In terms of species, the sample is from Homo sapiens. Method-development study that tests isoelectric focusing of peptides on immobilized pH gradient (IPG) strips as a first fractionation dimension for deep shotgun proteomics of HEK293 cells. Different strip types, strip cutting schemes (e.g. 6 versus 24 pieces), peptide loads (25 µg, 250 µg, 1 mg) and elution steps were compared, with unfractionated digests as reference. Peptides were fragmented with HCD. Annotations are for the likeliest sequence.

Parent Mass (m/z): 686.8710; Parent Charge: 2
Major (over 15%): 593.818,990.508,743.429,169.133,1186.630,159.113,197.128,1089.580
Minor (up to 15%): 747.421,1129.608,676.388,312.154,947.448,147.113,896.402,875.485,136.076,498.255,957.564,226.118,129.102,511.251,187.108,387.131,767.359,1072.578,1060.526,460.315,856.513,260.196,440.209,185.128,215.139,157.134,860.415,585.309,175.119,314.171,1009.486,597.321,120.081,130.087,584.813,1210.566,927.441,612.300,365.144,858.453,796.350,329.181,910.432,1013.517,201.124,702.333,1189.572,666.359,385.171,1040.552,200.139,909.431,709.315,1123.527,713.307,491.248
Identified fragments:
ion	m/z
y1 +K	147.11
y2 +L	260.20
y4 +SL	460.32
y6 +SE	676.39
y7 +A	747.42
y8 +Q	875.49
y9 +D	990.51
y10 +V	1089.58
y11 +P	1186.63
y11 2+	593.82
b2 +SV	187.11
b5 +PVD	498.26
y1-H2O	129.10
y1-NH3	130.09
y8-NH3	858.45
y11-H2O 2+	584.81
y11-NH3 2+	585.31
b8-NH3	767.36
b9-NH3	896.40
a2	159.11
internal-VP-CO	169.13
internal-VP	197.13
internal-SL	201.12
internal-PVD	312.15
internal-PVDQA	511.25
Top hit: SVPVDQASESLLK (secure, 99%)
Modified residues: none
Elemental formula: C59H101N15O22
Calculated monoisotopic mass: 1371.7246 Da
Precursor mass error: +2.1 ppm
Matched intensity: 66%
Protein match: Guanine nucleotide-binding protein-like 3-like protein (GNL3L, Q9NVN8)
Residues: 214-226
Taxon: Homo sapiens
Observed mass: 1371.727 Da
Likely interfering peptide: YSNIEEFAEGSK/2 at m/z 687.31, with b3 365.14, y5 491.25, y9 1009.49, y10 1123.53